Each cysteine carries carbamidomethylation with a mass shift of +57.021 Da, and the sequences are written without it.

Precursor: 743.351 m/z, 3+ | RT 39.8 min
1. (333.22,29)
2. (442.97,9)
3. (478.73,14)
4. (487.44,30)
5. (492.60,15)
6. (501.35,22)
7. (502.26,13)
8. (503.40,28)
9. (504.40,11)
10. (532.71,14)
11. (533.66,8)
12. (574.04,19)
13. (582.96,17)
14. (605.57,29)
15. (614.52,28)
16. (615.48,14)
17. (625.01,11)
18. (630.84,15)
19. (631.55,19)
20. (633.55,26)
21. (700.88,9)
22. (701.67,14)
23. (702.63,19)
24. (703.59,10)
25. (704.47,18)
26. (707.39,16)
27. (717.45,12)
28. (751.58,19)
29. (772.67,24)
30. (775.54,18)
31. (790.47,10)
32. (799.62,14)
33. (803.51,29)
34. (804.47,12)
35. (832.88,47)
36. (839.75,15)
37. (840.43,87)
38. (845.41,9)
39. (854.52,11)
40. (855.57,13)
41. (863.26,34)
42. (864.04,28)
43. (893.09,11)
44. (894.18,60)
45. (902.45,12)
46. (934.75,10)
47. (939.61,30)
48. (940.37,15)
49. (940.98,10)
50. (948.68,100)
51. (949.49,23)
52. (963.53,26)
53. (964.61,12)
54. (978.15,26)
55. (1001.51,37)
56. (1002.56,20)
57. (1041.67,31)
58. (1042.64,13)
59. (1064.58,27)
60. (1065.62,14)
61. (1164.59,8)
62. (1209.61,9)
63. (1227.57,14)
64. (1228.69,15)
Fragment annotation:
y2 +WK: 333.22
y4 +GI: 503.40
y5 +Q: 631.55
y7 +TA: 803.51
y8 +C: 963.53
y9 +T: 1064.58
y10 +Y: 1227.57
y10++: 614.52
b7: 717.45
b8 +Q: 845.41
b9 +G: 902.45
b10 +V: 1001.51
b11 +Y: 1164.59
b11++: 582.96
b12++ +T: 633.55
b15++ +CTA: 799.62
b16++ +Q: 863.26
b18++ +GI: 948.68
b19++ +W: 1041.67
b13-H2O++: 704.47
b18-H2O++: 939.61
b5 or b10++: 501.35
y4 13C: 504.40
y7 13C: 804.47
y8 13C: 964.61
b10 13C: 1002.56
y9 13C: 1065.62
Proposed sequence: AGSRESEQGVYTCTAQGIWK
Match confidence: 99%
Alternatives: none found
Intensity explained: 47% | Source protein: Complement C1r subcomponent (C1R, P00736) | Residues: 417-436

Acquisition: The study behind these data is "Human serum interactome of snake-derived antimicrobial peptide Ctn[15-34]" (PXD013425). Sample: Homo sapiens. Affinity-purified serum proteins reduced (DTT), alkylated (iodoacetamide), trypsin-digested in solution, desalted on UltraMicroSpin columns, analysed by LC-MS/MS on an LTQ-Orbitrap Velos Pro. Proteins were cut into peptides with trypsin. Acquired on LTQ Orbitrap Velos with CID. Fragments were measured at unit resolution, so match them within 0.5 m/z.